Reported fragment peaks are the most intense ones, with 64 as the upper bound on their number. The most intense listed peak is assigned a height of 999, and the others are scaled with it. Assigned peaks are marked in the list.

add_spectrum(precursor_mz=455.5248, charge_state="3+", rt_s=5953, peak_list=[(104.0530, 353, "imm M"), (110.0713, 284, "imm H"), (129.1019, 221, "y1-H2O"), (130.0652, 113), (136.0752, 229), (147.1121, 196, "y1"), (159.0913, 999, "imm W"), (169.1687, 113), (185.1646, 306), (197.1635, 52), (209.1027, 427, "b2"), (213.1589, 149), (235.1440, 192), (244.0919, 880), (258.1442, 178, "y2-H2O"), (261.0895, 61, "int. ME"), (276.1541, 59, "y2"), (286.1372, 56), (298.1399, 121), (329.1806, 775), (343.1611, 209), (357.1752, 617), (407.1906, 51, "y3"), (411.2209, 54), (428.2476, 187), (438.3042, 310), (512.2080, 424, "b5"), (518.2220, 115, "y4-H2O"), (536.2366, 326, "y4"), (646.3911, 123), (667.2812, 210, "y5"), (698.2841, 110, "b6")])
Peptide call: HATSDWMEMEK
Chance of being right: 99%
Mods: none
Elemental formula: C57H85N15O20S2
Calculated monoisotopic mass: 1363.5537 Da
Measured neutral mass: 1363.553 Da
Stretches of unproven order: H1-A2, T3-D5

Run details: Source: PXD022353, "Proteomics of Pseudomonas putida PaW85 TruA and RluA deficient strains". The sample was taken from Pseudomonas putida KT2440. Experimental condition: strain: PaW85 (KT2440 isogenic); material: whole cells; genotype: truA deletion; medium: M9 glucose + casamino acids; time: mid-log phase. Protease used: trypsin. The data come from LTQ Orbitrap XL.